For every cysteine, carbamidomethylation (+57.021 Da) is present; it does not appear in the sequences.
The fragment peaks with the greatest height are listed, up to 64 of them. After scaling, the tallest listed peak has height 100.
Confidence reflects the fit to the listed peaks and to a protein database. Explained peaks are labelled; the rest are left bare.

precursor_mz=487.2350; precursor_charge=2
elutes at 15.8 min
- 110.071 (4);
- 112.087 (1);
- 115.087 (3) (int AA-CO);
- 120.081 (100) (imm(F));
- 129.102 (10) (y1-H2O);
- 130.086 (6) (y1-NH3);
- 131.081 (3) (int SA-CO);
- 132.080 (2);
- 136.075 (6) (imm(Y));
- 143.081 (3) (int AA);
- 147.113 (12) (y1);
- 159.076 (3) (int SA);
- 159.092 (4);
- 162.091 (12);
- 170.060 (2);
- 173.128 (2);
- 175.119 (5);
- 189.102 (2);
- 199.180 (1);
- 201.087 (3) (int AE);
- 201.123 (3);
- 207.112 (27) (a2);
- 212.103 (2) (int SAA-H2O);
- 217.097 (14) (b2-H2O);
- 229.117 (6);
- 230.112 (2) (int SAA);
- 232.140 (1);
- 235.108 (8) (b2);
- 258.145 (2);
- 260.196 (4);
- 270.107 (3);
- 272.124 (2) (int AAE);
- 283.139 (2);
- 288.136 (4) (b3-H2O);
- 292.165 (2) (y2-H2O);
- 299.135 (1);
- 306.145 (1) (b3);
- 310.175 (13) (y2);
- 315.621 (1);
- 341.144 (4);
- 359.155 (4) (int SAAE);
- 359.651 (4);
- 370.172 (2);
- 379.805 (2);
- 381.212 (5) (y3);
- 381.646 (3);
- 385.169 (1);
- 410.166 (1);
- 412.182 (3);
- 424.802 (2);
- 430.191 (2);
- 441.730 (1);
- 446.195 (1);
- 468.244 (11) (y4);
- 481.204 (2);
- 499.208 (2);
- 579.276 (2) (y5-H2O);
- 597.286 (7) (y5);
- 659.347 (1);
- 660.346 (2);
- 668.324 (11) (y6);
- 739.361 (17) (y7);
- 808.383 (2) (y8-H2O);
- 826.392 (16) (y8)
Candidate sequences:
1. FSAAESAYK - 0.99
Modifications: none
Molecular formula: C44H64N10O15
Calculated monoisotopic mass: 972.4553 Da
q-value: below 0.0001
Measured neutral mass: 972.455 Da
Residues whose order the peaks leave open: none

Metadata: Enzyme: trypsin. Spectra from Q Exactive, fragmentation method HCD.